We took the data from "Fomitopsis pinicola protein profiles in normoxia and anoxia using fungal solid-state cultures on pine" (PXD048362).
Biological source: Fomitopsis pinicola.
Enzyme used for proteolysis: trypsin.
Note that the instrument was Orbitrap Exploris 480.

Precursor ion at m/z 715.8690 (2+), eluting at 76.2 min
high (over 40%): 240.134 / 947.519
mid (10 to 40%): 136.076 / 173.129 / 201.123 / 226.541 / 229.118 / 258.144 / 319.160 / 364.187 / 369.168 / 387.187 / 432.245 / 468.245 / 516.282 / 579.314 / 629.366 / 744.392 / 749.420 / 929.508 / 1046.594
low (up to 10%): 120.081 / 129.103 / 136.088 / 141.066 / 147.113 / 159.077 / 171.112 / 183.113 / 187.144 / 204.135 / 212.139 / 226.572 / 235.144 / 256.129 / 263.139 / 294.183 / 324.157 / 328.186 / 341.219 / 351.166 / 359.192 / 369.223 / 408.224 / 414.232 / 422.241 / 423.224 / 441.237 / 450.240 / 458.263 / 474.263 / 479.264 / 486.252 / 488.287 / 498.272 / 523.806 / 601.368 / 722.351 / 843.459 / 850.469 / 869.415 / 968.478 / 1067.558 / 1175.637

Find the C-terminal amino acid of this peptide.
Lysine (K).

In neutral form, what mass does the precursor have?
1429.723 Da, from (m/z − 1.00728) × 2.

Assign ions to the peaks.
120.081	imm(F)
129.103	y1-H2O
136.076	imm(Y)
147.113	y1
173.129	a2
183.113	b2-H2O
201.123	b2
294.183	y2
364.187	b3
408.224	y3
479.264	y4
722.351	y6
869.415	y7
968.478	y8
1067.558	y9

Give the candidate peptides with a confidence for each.
1. SLYVVFDQANFK - 99%

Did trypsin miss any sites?
There are none.

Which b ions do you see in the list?
b2 and b3.